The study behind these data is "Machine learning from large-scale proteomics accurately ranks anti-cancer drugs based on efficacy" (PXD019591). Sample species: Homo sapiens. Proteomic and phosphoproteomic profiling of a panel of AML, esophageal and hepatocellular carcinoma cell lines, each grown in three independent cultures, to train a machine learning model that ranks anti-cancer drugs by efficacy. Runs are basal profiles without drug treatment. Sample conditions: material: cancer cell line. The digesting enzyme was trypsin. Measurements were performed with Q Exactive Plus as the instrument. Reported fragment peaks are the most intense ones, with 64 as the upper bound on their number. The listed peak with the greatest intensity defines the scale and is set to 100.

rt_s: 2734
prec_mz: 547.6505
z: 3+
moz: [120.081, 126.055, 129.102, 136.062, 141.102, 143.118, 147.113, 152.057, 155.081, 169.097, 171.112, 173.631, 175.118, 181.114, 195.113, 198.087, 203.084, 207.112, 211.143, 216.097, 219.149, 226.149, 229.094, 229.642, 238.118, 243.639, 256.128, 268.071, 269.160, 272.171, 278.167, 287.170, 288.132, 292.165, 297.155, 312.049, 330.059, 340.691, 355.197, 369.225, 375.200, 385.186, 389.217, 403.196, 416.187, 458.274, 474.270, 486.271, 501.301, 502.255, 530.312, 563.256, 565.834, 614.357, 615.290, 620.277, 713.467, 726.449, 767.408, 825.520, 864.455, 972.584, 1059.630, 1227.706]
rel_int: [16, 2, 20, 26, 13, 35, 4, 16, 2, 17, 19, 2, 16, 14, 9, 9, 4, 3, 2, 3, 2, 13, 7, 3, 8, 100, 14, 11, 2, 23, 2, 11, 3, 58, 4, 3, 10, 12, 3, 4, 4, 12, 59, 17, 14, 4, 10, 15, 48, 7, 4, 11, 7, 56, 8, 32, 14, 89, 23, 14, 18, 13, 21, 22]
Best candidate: VASGVPASFVPKPGSLK (confidence 99%)
Chemical formula: C76H125N19O21
Precursor error: -0.0 ppm
Share of listed intensity explained: 39%
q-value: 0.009
Protein match: Nuclear envelope pore membrane protein POM 121C (POM121C, A8CG34)
Cleavage: one end was not made by the enzyme
Order taken from the database: V1-A2, S3-V5, P11-K12, P13-L16
What each peak is:
immonium F 120.081
y1-18 129.102
a2 143.118
y1 147.113
b2 171.112
int(ASG-18) 198.087
int(ASG) 216.097
int(PAS-18) 238.118
int(PAS) 256.128
b4-18 297.155
int(VPAS) 355.197
int(PASF) 403.196
y5 501.301
y10(2+) 530.312
y11(2+) 565.834
y12(2+) 614.357
y7 726.449
y8 825.520
y9 972.584
y12 1227.706